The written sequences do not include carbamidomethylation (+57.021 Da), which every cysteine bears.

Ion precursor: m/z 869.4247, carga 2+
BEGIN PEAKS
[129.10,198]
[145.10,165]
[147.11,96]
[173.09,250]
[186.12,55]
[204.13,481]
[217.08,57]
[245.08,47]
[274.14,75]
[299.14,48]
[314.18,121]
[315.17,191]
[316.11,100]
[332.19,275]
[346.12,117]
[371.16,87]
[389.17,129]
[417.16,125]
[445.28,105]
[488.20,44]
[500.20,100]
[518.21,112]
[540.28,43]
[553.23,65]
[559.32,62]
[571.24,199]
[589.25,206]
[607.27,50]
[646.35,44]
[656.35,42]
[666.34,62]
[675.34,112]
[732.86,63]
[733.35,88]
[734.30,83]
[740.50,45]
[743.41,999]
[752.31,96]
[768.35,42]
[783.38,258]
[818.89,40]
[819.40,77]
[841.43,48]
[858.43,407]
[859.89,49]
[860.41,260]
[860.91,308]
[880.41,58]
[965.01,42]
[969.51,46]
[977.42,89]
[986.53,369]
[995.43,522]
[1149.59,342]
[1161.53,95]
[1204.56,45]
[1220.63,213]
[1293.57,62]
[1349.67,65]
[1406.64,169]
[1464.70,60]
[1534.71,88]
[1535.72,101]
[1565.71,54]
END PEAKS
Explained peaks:
  147.11 y1
  204.13 y2
  332.19 y3
  445.28 y4
  559.32 y5
  646.35 y6
  743.41 y7
  858.43 y8
  986.53 y9
  1149.59 y10
  1220.63 y11
  1349.67 y12
  675.34 y12^2+
  1464.70 y13
  732.86 y13^2+
  783.38 y14^2+
  818.89 y15^2+
  173.09 b2
  274.14 b3
  389.17 b4
  518.21 b5
  589.25 b6
  752.31 b7
  880.41 b8
  995.43 b9
  1293.57 b12
  1406.64 b13
  1534.71 b14
  129.10 y1-H2O
  186.12 y2-H2O
  314.18 y3-H2O
  315.17 y3-NH3
  969.51 y9-NH3
  666.34 y12-H2O^2+
  371.16 b4-H2O
  500.20 b5-H2O
  571.24 b6-H2O
  734.30 b7-H2O
  977.42 b9-H2O
  145.10 a2
  860.41 parent-H2O^2+
  860.91 parent-NH3^2+
  217.08 int. TD
  245.08 int. DE
  299.14 int. PSN
  316.11 int. DEA
  346.12 int. TDE
  417.16 int. ATDE
  540.28 int. PSNLQ
  733.35 y13^2+ iso1
  1535.72 b14 iso1
Peptide matches:
* TATDEAYKDPSNLQGK: 99%
Molecular formula: C73H116N20O29
Calculated mass: 1736.8217 Da
Precursor error: +7.6 ppm
Backbone bonds with an ion: 15 of 15
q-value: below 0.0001
Stretches of unproven order: none

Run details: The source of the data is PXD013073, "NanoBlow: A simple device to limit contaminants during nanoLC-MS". The sample derives from Mus musculus. Whole mouse brain lysed in SDC, reduced/alkylated, trypsin digested, HLB-SPE cleanup; Easy-nLC 1000 with 7 cm C18-AQ column, 12 or 120 min gradients, Q Exactive positive mode, top-15 DDA HCD. Proteolytic enzyme: trypsin. Instrument used: Q Exactive. Fragmentation used: HCD.